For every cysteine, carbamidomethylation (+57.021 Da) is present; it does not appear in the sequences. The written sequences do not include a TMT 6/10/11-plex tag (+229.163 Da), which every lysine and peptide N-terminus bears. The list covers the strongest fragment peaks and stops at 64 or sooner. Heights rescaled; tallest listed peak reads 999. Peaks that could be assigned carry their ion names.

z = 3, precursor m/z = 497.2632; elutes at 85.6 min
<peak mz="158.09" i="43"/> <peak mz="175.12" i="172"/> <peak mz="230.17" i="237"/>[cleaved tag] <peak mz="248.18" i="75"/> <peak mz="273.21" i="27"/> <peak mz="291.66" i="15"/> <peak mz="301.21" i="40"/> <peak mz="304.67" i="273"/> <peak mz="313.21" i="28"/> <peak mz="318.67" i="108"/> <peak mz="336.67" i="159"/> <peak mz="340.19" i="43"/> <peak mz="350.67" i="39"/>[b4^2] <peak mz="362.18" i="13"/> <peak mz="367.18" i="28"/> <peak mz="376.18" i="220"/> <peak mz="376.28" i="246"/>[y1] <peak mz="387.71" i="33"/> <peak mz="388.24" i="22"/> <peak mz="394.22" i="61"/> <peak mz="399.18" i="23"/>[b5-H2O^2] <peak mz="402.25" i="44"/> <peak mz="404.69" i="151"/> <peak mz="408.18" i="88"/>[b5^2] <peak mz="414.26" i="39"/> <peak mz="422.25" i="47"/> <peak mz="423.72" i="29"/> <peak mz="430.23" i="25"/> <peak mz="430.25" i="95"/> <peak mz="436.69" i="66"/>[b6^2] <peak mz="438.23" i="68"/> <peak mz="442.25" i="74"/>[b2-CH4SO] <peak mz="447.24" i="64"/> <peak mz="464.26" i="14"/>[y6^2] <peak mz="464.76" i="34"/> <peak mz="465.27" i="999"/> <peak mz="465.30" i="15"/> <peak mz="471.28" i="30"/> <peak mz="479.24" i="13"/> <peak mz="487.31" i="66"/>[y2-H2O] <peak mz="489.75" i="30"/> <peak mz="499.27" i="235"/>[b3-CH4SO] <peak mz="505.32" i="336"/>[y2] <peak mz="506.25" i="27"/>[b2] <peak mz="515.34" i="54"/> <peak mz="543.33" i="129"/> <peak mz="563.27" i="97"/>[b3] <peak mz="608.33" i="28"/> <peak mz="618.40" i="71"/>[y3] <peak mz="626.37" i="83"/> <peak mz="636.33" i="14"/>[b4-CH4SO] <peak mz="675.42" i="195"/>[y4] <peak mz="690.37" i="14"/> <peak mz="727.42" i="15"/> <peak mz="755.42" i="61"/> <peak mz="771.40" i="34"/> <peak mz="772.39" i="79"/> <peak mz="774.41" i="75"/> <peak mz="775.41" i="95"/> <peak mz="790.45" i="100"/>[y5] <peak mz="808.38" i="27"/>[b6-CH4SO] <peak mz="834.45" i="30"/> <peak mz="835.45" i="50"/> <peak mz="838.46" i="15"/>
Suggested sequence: M(ox)EGHDGIEK - very strong, 99%
PTMs: oxidation on M1; Molecular formula: C57[13C]8H106N14[15N]2O21S; Calculated monoisotopic mass: 1488.7648 Da; Mass error: +2.0 ppm; Explained intensity: 34%; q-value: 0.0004; Protein's organism: Homo sapiens; Neutral mass: 1488.768 Da; Order taken from the database: M1-E2

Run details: Species: Homo sapiens. Conditions of this sample: material: lung tissue; clinical group: never-smoker lung adenocarcinoma without EGFR or ALK alteration; extract: tryptic peptides, high-pH reversed-phase fraction, global proteome; fraction: 13. Cleaved with trypsin. Tandem mass spectra were obtained on Q Exactive by means of HCD fragmentation.